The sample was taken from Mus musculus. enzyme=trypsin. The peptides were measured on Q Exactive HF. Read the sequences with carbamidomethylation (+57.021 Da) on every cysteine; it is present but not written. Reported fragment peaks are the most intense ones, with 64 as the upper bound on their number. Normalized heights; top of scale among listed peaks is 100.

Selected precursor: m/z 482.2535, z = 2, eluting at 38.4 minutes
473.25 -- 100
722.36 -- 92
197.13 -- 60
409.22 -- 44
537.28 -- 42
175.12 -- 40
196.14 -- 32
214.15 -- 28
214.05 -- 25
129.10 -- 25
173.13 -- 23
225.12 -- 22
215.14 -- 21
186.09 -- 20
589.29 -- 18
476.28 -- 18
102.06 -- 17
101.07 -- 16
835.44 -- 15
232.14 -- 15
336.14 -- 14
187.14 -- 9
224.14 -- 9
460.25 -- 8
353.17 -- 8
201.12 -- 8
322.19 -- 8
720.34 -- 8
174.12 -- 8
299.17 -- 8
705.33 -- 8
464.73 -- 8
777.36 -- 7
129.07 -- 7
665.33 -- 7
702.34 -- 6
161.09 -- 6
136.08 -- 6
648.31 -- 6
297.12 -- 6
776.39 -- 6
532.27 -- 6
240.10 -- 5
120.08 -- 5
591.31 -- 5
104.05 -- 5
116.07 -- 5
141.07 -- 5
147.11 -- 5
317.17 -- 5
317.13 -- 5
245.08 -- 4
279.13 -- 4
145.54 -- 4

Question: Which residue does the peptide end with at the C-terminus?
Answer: R, arginine.

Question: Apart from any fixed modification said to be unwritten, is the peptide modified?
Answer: The answer is no.

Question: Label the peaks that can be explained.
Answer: y1 175.12, y2 322.19, y3 409.22, y4 537.28, y5 665.33, y6 722.36, y7 835.44, b3 299.17, y5-NH3 648.31, y6-NH3 705.33, y6-NH3^2 353.17, b2-H2O 224.14, b2-NH3 225.12, a1 101.07, a2 214.15, precursor-H2O^2 473.25, internal GQ 186.09, F immonium 120.08

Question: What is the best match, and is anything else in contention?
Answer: QLGQQSFR
Reliability: secure, 99%